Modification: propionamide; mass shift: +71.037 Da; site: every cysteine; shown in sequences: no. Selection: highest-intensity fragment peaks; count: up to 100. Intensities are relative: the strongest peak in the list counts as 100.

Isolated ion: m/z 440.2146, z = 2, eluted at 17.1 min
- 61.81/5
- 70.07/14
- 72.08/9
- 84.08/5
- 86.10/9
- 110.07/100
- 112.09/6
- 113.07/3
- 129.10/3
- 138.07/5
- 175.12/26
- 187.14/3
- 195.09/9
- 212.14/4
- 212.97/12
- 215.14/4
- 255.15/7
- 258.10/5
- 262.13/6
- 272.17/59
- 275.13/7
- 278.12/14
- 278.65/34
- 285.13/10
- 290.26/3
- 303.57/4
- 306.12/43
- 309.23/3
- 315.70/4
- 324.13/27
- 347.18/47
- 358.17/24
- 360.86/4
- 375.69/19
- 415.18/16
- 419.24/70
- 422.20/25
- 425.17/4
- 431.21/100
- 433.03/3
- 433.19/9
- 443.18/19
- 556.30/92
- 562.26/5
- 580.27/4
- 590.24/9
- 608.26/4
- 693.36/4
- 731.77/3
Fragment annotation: 175.12 y1, 272.17 y2, 419.24 y3, 556.30 y4, 278.65 y4++, 693.36 y5, 347.18 y5++, 375.69 y6++, 324.13 b3, 608.26 b5, 255.15 y2-NH3, 306.12 b3-H2O, 443.18 b4-H2O, 590.24 b5-H2O, 580.27 a5, 431.21 precursor-H2O++, 195.09 int(GH), 275.13 int(HH), 285.13 int(HF), 70.07 immonium P, 110.07 immonium H, 112.09 immonium R-NH3
Possible identities:
#1 EGHHFPR (99%)
Molecular formula: C39H54N14O10
Monoisotopic mass: 878.4147 Da
Share of listed intensity explained: 78%
Cleavages seen: 6 of 6
Measured neutral mass: 878.415 Da
Cleavage: one end was not made by the enzyme
Residues the ladder does not order: none

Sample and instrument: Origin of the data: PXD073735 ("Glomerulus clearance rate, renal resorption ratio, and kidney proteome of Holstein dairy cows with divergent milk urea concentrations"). The analysed material came from Bos taurus. The sample: strain: German Holstein; material: kidney cortex and medulla; medium: total mixed ration, 15% crude protein. The digesting enzyme was trypsin. The instrument in this experiment was Q Exactive HF.